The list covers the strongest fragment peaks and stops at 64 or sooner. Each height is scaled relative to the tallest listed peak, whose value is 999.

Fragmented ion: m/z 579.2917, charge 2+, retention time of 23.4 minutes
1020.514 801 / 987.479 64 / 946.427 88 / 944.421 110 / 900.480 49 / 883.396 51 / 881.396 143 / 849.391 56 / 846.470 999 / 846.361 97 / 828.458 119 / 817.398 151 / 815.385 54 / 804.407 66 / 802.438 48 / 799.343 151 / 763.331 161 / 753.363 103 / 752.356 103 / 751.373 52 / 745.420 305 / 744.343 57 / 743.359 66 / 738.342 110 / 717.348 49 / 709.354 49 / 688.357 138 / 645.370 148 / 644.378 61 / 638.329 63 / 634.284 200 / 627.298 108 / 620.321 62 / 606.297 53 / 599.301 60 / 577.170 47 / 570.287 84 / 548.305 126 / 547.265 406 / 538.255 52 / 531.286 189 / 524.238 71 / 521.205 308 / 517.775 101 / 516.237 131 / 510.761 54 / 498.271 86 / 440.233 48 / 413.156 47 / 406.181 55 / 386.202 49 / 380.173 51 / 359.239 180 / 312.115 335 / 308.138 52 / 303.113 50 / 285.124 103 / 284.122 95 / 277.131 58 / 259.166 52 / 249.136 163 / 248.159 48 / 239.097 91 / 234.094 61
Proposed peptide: HC[Propionamide]TTLGDALR (firm, 99%)
Modifications: propionamide on C2 | Monoisotopic mass: 1156.5659 Da | Explained intensity: 44% | From protein: Phospholipid-transporting ATPase IA (ATP8A1, Q9Y2Q0) | Position in protein: 726-735 | Species: Homo sapiens
Fragment matches: 359.239 = y3; 531.286 = y5; 644.378 = y6; 745.420 = y7; 846.470 = y8; 1020.514 = y9; 510.761 = y9 2+; 312.115 = b2; 413.156 = b3; 627.298 = b5; 799.343 = b7; 828.458 = y8-H2O; 284.122 = a2; 599.301 = a5; 570.287 = precursor-H2O 2+

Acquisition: The sample derives from Homo sapiens. Sample conditions: material: cerebral cortex; clinical group: chronic traumatic encephalopathy; extract: sarkosyl-insoluble fraction. The protease here was trypsin. Acquisition instrument: timsTOF Pro.